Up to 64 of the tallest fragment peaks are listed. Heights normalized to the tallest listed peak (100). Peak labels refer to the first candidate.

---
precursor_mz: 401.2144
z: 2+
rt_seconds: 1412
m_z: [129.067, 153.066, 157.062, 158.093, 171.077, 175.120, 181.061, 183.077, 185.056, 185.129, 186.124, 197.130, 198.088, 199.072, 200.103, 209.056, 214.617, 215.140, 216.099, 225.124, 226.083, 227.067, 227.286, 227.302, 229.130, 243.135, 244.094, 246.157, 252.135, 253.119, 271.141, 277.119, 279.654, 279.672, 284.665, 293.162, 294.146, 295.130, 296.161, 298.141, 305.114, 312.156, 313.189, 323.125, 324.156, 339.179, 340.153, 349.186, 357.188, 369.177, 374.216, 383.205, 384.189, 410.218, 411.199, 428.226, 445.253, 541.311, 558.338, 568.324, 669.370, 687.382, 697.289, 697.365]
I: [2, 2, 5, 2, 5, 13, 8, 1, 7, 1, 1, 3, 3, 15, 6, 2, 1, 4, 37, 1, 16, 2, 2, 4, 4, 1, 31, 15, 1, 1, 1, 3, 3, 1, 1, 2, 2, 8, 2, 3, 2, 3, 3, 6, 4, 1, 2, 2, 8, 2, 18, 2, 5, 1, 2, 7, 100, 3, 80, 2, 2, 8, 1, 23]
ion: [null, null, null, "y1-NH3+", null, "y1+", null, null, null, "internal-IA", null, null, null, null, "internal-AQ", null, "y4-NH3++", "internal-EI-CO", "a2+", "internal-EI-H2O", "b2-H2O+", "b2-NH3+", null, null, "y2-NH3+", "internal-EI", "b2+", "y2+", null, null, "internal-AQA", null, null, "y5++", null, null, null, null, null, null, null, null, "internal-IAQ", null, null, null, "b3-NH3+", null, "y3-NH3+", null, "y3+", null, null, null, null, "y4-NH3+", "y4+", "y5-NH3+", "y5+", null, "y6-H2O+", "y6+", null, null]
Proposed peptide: NEIAQAR
Confidence: 99%
PTMs: none
Mass error: +0.2 ppm
Matched intensity: 72%
Neutral mass: 800.414 Da

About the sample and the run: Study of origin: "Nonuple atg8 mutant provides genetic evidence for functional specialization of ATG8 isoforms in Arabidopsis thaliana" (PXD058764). The sample comes from Arabidopsis thaliana. Recorded for this sample: strain: Col-0; material: seedlings, 7-day-old; extract: streptavidin pull-down of biotinylated proteins, on-bead trypsin digest. The proteins were cleaved with trypsin. Run on Orbitrap Exploris 480, fragmented with HCD.